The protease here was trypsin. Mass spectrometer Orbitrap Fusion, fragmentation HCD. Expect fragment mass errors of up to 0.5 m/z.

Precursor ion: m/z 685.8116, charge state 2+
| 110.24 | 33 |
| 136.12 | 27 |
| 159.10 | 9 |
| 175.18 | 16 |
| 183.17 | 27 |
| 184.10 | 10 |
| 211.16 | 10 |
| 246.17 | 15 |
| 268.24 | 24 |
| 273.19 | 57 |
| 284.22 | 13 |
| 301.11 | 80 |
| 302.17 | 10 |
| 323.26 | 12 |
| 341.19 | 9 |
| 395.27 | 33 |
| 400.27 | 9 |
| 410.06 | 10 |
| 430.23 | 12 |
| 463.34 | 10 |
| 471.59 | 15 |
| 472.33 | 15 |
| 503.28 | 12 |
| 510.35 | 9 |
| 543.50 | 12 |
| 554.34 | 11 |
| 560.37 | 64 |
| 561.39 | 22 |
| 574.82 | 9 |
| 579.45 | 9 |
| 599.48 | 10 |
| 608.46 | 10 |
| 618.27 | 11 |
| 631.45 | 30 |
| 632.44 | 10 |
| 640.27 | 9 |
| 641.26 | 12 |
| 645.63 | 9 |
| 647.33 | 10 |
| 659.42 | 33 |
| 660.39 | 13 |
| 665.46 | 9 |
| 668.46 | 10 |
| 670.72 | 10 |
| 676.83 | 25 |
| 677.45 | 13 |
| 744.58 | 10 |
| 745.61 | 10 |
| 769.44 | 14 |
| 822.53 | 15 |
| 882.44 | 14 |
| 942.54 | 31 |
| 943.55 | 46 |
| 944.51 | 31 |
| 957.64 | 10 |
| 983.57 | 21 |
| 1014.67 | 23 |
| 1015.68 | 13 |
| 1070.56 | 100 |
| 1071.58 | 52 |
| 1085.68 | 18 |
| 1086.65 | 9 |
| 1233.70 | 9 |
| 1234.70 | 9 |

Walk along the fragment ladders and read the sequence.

Neutral precursor mass: 1369.609 Da, from m/z 685.8116 at charge 2+.

Beginning at water plus a proton (19.018), read the y ions from the C-terminus:
y1 175.18: +156.16 = R
y3 395.27: +220.09 = a gap that could be G + Y
y4 510.35: +115.08 = D
y5 641.26: +130.91 = M
y6 769.44: +128.18 = K/Q
y7 882.44: +113.00 = L/I
y8 983.57: +101.13 = T
y9 1070.56: +86.99 = S
y10 1233.70: +163.14 = Y
MH+ - last y ion: 136.92 = H

Putting the steps together: HYSTL(K/Q)MD{220.09}R. This is not a full sequence. Any L could be I.

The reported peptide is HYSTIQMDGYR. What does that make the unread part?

220.09 Da is GY, whose residues add up to 220.085.
The peptide's calculated mass is 1369.608 Da.

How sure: almost certain, 99%
Marked peaks:
136.12	immonium Y
175.18	y1
273.19	a2
301.11	b2
395.27	y3
510.35	y4
641.26	y5
676.83	parent-H2O^2+
769.44	y6
882.44	y7
983.57	y8
1070.56	y9
1071.58	y9 M+1
1233.70	y10